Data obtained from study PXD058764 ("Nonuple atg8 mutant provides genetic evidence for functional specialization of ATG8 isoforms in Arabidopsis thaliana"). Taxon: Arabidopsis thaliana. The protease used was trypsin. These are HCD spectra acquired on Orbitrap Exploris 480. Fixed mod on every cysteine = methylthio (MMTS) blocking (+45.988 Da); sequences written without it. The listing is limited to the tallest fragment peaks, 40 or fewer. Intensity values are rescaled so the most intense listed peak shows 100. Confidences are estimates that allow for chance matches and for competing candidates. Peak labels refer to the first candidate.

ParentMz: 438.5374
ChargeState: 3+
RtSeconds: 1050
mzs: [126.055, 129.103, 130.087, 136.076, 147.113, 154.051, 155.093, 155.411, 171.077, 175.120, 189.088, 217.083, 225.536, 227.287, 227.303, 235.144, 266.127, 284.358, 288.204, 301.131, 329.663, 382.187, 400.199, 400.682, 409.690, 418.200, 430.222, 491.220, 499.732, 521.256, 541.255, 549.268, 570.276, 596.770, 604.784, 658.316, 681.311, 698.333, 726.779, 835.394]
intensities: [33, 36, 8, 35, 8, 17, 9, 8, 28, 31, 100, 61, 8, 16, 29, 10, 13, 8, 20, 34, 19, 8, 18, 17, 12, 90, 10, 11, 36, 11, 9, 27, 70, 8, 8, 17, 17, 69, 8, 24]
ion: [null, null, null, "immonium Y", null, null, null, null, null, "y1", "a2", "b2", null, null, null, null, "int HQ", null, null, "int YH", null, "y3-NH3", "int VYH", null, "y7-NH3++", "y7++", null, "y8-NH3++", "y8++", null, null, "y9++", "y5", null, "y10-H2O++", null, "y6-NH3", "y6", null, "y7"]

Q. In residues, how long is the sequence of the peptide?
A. 11 residues.

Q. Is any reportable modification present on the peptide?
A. Nope.

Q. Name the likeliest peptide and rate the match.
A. SEVYHQGNSHR (prob. 99%)

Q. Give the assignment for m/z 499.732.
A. m/z: 499.732 | Ion: y8++ | Description: the last 8 residues (YHQGNSHR), charge 2+